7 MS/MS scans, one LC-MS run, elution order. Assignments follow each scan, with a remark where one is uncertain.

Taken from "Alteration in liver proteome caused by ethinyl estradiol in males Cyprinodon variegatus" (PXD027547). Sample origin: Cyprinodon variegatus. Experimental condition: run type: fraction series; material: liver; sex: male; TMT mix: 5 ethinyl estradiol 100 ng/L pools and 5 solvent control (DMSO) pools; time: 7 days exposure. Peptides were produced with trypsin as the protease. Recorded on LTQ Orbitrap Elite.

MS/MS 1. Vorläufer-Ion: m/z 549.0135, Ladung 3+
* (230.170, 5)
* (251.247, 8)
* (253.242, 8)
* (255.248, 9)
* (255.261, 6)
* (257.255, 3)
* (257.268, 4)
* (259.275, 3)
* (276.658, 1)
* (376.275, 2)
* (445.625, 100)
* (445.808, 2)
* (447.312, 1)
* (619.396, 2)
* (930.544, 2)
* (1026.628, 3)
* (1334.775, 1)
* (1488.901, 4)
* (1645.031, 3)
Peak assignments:
376.275: y1
447.312: y2
619.396: y4
930.544: y7
1026.628: b6
1645.031: prec
230.170: cleaved tag
Call: [+229.1629]-GAK[+229.1629]PVDTAAK[+229.1629]
Estimated confidence: 90%
Formula: C65[13C]12H132N15[15N]3O20
Precursor error: +0.5 ppm
Intensity explained: 11%
Measured neutral mass: 1644.019 Da
Order taken from the database: G1-K3, P4-D6, T7-A8

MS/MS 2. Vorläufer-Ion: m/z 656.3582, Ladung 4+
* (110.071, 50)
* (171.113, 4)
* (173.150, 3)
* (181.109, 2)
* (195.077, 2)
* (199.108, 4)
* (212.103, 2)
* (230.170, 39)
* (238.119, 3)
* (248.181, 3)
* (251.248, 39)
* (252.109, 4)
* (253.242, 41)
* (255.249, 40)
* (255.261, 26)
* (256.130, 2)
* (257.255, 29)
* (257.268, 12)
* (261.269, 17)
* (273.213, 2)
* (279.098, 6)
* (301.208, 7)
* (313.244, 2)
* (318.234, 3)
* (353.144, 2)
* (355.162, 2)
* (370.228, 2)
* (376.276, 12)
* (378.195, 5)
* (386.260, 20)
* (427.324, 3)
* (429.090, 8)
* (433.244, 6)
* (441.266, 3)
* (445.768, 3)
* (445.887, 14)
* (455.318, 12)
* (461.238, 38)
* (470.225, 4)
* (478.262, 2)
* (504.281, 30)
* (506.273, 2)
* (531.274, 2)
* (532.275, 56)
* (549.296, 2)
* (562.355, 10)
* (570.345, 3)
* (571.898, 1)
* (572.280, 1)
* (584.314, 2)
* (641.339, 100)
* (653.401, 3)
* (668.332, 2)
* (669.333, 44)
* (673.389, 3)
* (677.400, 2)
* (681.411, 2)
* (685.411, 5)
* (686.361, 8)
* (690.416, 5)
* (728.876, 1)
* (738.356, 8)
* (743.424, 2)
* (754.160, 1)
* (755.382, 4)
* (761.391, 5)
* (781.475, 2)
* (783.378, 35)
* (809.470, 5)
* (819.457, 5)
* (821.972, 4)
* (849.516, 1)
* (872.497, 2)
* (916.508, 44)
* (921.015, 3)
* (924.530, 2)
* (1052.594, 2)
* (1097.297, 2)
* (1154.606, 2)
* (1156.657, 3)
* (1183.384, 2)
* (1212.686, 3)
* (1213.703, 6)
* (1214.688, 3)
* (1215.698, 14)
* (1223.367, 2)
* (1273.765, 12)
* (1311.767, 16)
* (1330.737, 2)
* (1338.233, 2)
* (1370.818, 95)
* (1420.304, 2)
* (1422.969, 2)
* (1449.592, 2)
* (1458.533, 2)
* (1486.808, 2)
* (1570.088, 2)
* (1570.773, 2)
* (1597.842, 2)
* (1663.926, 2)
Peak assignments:
376.276: y1
562.355: y2
690.416: y3
819.457: y4
916.508: y5
1273.765: y6
1370.818: y7
743.424: y8²⁺
301.208: b1
461.238: b2
532.275: b3
669.333: b4
783.378: b5
673.389: y3-NH3
677.400: y7-NH3²⁺
273.213: a1
433.244: a2
504.281: a3
641.339: a4
755.382: a5
171.113: internal-PT-CO
199.108: internal-PT
212.103: internal-NP
238.119: internal-PTG-H2O
252.109: internal-HN
256.130: internal-PTG
355.162: internal-PEQ
427.324: internal-PK[+229.1629]-CO
455.318: internal-PK[+229.1629]
470.225: internal-PTGVD
570.345: internal-DPK[+229.1629]
681.411: internal-PK[+229.1629]PE
809.470: internal-PK[+229.1629]PEQ
110.071: imm(H)
230.170: cleaved tag
Call: [+229.1629]-AC[+57.0215]AHNPTGVDPK[+229.1629]PEQWK[+229.1629]
Estimated confidence: 99%
Formula: C108[13C]12H187N28[15N]3O32S
Precursor error: +1.7 ppm
Intensity explained: 61%
Organism: Cyprinodon variegatus
Measured neutral mass: 2621.404 Da
Order taken from the database: P6-V9

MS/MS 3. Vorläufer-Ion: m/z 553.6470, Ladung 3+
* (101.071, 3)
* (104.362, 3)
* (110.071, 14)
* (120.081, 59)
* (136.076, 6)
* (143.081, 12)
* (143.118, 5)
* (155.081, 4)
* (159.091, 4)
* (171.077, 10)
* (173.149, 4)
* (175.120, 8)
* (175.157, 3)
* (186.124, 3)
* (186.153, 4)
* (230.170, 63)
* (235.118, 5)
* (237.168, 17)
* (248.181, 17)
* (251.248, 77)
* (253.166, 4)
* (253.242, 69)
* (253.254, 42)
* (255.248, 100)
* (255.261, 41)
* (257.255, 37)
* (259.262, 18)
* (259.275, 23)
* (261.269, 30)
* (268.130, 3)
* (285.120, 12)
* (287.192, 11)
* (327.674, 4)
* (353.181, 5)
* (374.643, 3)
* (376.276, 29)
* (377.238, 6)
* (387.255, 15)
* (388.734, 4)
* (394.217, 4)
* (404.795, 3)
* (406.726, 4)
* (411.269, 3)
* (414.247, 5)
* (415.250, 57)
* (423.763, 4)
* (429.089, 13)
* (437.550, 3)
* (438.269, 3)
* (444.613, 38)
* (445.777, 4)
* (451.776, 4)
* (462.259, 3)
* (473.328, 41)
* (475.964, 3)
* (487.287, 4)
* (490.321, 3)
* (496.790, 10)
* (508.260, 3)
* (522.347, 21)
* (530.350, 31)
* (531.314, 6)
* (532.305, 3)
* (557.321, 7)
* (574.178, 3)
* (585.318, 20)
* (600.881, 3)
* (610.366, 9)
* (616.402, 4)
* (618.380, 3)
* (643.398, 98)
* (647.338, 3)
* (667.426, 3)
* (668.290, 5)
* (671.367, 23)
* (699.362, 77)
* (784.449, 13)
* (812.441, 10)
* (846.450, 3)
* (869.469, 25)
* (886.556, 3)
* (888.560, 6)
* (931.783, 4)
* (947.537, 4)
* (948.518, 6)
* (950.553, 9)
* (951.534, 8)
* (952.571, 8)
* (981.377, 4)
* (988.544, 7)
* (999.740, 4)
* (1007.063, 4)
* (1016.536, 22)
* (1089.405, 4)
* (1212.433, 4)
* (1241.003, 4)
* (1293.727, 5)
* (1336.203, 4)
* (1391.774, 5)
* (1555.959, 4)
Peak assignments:
376.276: y1
473.328: y2
237.168: y2²⁺
530.350: y3
643.398: y4
287.192: b1
415.250: b2
585.318: b4
699.362: b5
812.441: b6
869.469: b7
1016.536: b8
387.255: a2
557.321: a4
671.367: a5
784.449: a6
988.544: a8
268.130: internal-P[+15.9949]GP
285.120: internal-P[+15.9949]GN
101.071: imm(Q)
120.081: imm(F)
230.170: cleaved tag
Call: [+229.1629]-GQP[+15.9949]GNIGFP[+15.9949]GPK[+229.1629]
Estimated confidence: 75%
Could also be: none of these (prob. 25%)
Measured neutral mass: 1657.919 Da

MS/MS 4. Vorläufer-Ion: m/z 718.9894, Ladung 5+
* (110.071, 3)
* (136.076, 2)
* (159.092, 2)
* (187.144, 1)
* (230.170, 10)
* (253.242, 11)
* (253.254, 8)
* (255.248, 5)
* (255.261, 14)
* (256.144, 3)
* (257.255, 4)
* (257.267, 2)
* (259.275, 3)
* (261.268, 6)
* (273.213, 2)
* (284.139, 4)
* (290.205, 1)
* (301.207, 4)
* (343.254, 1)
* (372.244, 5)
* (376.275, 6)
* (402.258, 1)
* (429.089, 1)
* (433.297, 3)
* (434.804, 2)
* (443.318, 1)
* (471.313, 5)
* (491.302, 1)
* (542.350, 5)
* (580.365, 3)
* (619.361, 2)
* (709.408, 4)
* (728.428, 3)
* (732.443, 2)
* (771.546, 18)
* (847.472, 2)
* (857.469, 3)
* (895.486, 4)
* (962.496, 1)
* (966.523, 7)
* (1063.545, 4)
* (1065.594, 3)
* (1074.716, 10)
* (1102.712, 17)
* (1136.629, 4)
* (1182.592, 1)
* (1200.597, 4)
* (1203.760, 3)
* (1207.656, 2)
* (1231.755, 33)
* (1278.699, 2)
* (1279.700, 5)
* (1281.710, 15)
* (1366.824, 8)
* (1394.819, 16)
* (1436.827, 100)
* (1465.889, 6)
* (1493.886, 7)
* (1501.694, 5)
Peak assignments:
376.275: y1
491.302: y2
619.361: y3
732.443: y4
847.472: y5
962.496: y6
1063.545: y7
1200.597: y8
1501.694: y11
301.207: b1
771.546: b3
434.804: b4²⁺
1102.712: b6
1231.755: b7
1394.819: b8
1493.886: b9
1182.592: y8-H2O
273.213: a1
1074.716: a6
1203.760: a7
1366.824: a8
1465.889: a9
110.071: imm(H)
136.076: imm(Y)
159.092: imm(W)
230.170: cleaved tag
Call: [+229.1629]-ALK[+229.1629]PPHEYVPWVTIN[+0.9840]GEHTDDLQDK[+229.1629]
Estimated confidence: 90%
Formula: C155[13C]12H255N36[15N]3O48
Precursor error: +2.2 ppm
Intensity explained: 41%
Organism: Cyprinodon variegatus
Measured neutral mass: 3589.911 Da
Order taken from the database: L2-K3, P5-H6, P10-I14, N15-E17

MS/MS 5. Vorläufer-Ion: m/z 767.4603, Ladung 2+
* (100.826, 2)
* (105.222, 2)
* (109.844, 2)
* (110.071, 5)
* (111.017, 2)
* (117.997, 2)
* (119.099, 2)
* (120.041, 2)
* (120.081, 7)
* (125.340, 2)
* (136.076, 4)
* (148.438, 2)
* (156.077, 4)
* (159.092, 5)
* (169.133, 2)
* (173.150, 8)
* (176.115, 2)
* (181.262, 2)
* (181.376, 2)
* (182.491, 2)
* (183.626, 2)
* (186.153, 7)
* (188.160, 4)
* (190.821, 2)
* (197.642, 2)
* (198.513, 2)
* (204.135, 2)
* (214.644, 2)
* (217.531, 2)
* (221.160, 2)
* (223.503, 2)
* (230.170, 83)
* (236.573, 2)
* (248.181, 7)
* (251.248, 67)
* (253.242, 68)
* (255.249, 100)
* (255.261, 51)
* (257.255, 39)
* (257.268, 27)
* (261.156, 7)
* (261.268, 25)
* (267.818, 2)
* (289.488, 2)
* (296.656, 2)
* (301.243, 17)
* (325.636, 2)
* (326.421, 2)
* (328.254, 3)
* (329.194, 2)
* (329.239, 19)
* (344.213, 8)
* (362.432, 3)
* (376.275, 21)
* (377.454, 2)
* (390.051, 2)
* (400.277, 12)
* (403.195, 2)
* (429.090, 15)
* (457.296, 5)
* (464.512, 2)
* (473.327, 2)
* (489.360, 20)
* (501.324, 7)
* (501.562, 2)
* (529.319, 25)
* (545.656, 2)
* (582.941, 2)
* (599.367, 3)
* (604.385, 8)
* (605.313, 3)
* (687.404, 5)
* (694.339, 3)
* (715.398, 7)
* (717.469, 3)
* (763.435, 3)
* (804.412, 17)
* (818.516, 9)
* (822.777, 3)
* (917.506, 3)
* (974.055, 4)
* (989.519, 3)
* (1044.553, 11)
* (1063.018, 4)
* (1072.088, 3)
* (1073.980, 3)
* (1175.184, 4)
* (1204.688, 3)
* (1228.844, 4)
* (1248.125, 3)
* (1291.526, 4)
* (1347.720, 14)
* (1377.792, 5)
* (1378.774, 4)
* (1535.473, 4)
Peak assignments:
376.275: y1
489.360: y2
604.385: y3
717.469: y4
818.516: y5
1204.688: y8
329.239: b1
400.277: b2
529.319: b3
715.398: b4
1044.553: b7
301.243: a1
501.324: a3
687.404: a4
159.092: imm(W)
230.170: cleaved tag
Call: [+229.1629]-VAEWTIDLK[+229.1629] with an M+1 precursor
Estimated confidence: 99%
Formula: C66[13C]8H119N13[15N]2O19
Intensity explained: 29%
Organism: Cyprinodon variegatus
Measured neutral mass: 1532.906 Da (M+1 peak)
Order taken from the database: none

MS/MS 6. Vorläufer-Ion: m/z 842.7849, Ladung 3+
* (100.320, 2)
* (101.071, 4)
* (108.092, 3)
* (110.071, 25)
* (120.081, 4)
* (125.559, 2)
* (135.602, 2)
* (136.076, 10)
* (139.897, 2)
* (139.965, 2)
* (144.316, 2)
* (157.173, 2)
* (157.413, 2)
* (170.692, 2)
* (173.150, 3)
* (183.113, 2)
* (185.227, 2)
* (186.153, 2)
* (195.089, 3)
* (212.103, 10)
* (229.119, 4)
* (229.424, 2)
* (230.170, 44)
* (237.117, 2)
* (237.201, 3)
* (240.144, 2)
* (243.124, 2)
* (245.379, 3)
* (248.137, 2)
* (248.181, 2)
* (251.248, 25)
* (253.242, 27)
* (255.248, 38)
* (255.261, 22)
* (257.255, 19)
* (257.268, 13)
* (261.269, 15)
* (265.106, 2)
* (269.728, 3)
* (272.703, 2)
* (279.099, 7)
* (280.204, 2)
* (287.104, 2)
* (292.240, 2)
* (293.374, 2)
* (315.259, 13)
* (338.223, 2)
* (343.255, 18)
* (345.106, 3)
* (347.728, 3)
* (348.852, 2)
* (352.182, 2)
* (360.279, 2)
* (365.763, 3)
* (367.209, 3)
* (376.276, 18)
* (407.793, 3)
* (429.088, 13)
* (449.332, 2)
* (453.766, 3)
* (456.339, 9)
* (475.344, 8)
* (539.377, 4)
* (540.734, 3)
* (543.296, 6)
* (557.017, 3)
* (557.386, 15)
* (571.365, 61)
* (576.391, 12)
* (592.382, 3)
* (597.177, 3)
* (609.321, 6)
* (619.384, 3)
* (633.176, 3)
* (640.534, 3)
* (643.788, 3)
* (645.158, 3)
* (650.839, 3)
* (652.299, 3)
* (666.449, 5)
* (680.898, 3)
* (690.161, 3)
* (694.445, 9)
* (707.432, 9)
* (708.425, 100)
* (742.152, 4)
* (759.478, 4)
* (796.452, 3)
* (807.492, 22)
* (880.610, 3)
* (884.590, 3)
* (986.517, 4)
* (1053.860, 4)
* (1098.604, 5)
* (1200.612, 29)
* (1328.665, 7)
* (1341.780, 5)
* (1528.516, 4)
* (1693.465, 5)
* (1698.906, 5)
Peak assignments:
376.276: y1
475.344: y2
576.391: y3
707.432: y4
1098.604: y7
343.255: b1
456.339: b2
571.365: b3
708.425: b4
807.492: b5
543.296: b7²⁺
1200.612: b8
1328.665: b9
315.259: a1
229.119: internal-ID
279.099: internal-YD
101.071: imm(Q)
110.071: imm(H)
136.076: imm(Y)
230.170: cleaved tag
Call: [+229.1629]-LIDHVYDDQVIDYMTVK[+229.1629] with an M+1 precursor
Estimated confidence: 99%
Formula: C109[13C]8H183N23[15N]2O34S
Intensity explained: 50%
Measured neutral mass: 2525.333 Da (M+1 peak)
Order taken from the database: Y6-D7, I11-Y13

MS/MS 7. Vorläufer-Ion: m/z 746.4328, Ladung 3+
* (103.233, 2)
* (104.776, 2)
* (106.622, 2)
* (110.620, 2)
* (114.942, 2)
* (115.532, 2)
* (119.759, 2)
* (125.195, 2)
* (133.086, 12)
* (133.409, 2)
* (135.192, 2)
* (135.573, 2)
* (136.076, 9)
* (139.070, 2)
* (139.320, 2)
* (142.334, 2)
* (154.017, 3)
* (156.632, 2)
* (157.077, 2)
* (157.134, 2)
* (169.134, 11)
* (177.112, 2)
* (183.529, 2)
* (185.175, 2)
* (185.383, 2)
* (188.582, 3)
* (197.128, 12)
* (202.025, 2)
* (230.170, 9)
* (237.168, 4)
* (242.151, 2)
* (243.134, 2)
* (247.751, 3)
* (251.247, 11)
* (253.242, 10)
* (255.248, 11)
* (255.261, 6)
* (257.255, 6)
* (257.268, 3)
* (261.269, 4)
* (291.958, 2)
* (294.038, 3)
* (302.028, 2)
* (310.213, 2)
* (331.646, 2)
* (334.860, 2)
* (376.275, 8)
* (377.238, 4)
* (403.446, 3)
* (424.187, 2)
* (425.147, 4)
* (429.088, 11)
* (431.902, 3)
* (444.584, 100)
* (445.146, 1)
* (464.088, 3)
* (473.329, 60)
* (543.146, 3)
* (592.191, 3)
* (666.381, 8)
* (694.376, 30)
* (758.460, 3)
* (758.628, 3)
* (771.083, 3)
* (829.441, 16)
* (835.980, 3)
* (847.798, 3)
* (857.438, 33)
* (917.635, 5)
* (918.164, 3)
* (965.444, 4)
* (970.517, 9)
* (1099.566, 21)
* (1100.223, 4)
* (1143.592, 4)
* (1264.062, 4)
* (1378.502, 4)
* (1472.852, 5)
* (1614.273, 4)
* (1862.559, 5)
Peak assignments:
376.275: y1
473.329: y2
237.168: y2²⁺
758.460: y5
377.238: b1
694.376: b4
857.438: b5
970.517: b6
1099.566: b7
666.381: a4
829.441: a5
242.151: internal-IAG
310.213: internal-PVI
424.187: internal-PYY
136.076: imm(Y)
230.170: cleaved tag
Call: [+229.1629]-FGPYYIEPVIAGLDPK[+229.1629]
Estimated confidence: 90%
Formula: C103[13C]8H167N19[15N]2O27
Precursor error: +9.7 ppm
Intensity explained: 40%
Organism: Cyprinodon variegatus
Measured neutral mass: 2236.277 Da
Order taken from the database: G2-Y4, P8-A11, G12-D14